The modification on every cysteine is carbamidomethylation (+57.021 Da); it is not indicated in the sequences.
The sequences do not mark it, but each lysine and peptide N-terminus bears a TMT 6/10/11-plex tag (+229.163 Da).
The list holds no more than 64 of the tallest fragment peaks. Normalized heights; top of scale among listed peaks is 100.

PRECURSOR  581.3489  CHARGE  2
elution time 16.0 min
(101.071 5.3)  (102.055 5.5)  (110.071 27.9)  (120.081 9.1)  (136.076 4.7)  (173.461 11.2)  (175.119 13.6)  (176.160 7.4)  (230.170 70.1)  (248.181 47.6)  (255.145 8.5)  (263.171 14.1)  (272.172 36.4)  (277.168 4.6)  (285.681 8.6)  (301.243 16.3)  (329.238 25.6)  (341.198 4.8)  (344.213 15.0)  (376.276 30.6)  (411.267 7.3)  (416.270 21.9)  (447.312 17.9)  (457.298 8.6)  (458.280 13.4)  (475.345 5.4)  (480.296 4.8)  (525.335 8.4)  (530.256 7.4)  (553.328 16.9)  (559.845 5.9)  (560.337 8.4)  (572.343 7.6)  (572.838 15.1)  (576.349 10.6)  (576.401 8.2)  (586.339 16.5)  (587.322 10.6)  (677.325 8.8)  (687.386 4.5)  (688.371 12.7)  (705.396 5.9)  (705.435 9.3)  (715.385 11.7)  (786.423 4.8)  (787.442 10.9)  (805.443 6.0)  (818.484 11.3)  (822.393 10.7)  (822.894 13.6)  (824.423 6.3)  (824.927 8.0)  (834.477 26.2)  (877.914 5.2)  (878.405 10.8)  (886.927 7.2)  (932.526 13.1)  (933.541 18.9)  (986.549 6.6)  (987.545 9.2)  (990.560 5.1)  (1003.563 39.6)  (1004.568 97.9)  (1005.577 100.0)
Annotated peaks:
* 376.276 = y1
* 447.312 = y2
* 576.349 = y3
* 586.339 = b4
* 715.385 = b5
* 786.423 = b6
* 787.442 = y5-NH3
* 687.386 = a5
* 572.343 = precursor-H2O++
* 572.838 = precursor-NH3++
* 102.055 = imm E
* 230.170 = tag ion
Match: AGLDEAK
Match probability: 0.85
Other candidates: something else (confidence 0.15)
Modified residues: only the fixed ones; Monoisotopic mass: 1160.6807 Da; Matched intensity: 20%; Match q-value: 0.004; Protein match: Tetratricopeptide repeat protein 39C (TTC39C, Q8N584); Protein positions: 295-301; Observed mass: 1160.683 Da; Residues whose order the peaks leave open: A1-D4

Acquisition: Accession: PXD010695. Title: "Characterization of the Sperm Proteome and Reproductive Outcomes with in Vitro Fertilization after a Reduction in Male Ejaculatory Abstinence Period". The biological source of the sample is Homo sapiens. The sample: material: sperm from semen; clinical group: normal. Proteolysis was carried out with trypsin. Tandem mass spectra were obtained on Orbitrap Fusion by means of HCD fragmentation.